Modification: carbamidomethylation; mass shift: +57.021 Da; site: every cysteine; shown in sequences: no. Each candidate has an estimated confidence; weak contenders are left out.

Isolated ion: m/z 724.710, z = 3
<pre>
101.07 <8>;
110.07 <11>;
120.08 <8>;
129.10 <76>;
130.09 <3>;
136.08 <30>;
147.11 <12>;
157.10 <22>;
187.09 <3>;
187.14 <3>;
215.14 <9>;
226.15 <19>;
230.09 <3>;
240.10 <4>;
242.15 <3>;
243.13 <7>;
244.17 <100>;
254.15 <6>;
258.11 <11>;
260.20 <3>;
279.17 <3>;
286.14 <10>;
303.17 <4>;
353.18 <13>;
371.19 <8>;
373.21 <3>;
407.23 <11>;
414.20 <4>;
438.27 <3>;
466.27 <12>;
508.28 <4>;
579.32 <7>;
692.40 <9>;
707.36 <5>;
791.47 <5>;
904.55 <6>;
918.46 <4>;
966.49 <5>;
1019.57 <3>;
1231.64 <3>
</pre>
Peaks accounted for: 147.11 y1, 244.17 y2, 407.23 y3, 508.28 y4, 579.32 y5, 692.40 y6, 791.47 y7, 904.55 y8, 1019.57 y9, 157.10 b1, 286.14 b2, 414.20 b3, 130.09 y1-NH3, 226.15 y2-H2O, 129.10 a1, 240.10 internal-EQ-H2O, 258.11 internal-EQ, 101.07 Q immonium, 110.07 H immonium, 120.08 F immonium, 136.08 Y immonium
Match: (carb)-IEQFHSRPDDIVIATYPK, confident
PTMs: carbamylation on the N-terminus; Chemical formula: C98H150N26O30; Matched intensity: 78%; Protein match: Sulfotransferase 1B1 (SULT1B1, O43704); Position in protein: 31-48; Organism: Homo sapiens; Precursor neutral mass: 2171.108 Da; Residues the ladder does not order: F4-D9

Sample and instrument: Sample origin: Homo sapiens. Recorded for this sample: clinical group: histologically normal; time: adult; material: monocytes; extract: basic reversed-phase peptide fractionation; method: basic reversed-phase fractionation, LTQ Orbitrap Velos; fraction: 13. The sample was digested using trypsin. Fragmentation method: HCD.